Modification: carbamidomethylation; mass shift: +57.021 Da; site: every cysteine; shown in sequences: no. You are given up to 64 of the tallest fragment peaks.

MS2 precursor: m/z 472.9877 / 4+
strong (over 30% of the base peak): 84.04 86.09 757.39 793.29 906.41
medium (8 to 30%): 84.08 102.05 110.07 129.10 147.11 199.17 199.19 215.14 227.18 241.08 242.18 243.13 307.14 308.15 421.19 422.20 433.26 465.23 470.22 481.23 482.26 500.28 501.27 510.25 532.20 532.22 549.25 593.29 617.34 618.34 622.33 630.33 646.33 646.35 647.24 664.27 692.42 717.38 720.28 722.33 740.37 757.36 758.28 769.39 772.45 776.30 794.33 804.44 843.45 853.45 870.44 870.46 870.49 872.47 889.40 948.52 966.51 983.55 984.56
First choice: KLEEEQIILEDQNCK
Certainty: secure, 99%
Share of listed intensity explained: 42%
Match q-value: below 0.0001
From protein: Myosin-9 (MYH9, P35579)
Taxon: Homo sapiens
Peak identities:
86.09,Imm-L/I
906.41,y7
84.04,Imm-E-H2O
532.22,y4-NH3
664.27,y5
757.36,b6
421.19,y3
307.14,y2
129.10,y1-H2O
549.25,y4
647.24,y5-NH3
870.46,b7
776.30,y6-NH3
242.18,b2
510.25,y8^2
500.28,b4
147.11,y1
983.55,b8
482.26,b4-H2O
966.51,b8-NH3

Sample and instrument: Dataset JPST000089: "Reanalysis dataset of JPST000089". Biological source: Homo sapiens. Recorded for this sample: strain: TIG-120; material: dermal fibroblast cells. The digesting enzyme was trypsin. Run on TripleTOF 5600.